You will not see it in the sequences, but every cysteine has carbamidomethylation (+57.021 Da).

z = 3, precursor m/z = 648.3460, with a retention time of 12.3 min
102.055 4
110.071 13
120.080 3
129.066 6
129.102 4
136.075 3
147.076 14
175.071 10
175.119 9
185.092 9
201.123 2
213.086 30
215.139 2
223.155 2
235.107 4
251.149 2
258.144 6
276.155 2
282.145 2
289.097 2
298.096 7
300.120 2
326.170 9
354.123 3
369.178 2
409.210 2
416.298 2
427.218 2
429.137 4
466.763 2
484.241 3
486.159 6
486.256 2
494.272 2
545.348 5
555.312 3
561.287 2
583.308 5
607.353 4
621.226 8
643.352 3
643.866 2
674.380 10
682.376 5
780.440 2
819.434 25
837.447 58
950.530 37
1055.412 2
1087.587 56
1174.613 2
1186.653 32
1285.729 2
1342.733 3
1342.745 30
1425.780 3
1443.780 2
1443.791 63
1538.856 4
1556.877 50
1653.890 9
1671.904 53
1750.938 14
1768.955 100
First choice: SSPDLTGVVHIYEELKR
Confidence: 99%
Mass error: +0.1 ppm; Share of listed intensity explained: 87%; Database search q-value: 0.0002; Residues whose order the peaks leave open: L15-K16
Matched peaks: 102.06 imm. E, 110.07 imm. H, 136.08 imm. Y, 147.08 a2, 175.07 b2, 175.12 y1, 185.09 SP internal, 213.09 PD internal, 215.14 LT internal, 223.16 HI-CO internal, 251.15 HI internal, 258.14 TGV internal, 300.12 SPD internal, 326.17 PDL internal, 416.30 y3, 427.22 PDLT internal, 466.76 y7-H2O^2+, 484.24 PDLTG internal, 583.31 PDLTGV internal, 674.38 y5, 819.43 y6-H2O, 837.45 y6, 950.53 y7, 1087.59 y8, 1186.65 y9, 1285.73 y10, 1342.75 y11, 1425.78 y12-H2O, 1443.79 y12, 1538.86 y13-H2O, 1556.88 y13, 1653.89 y14-H2O, 1671.90 y14, 1750.94 y15-H2O, 1768.96 y15

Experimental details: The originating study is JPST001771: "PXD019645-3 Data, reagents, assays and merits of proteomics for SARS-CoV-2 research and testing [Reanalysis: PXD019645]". Recorded for this sample: material: cells. Enzymatic digestion was performed using trypsin. Tandem mass spectra were obtained on Orbitrap Fusion Lumos.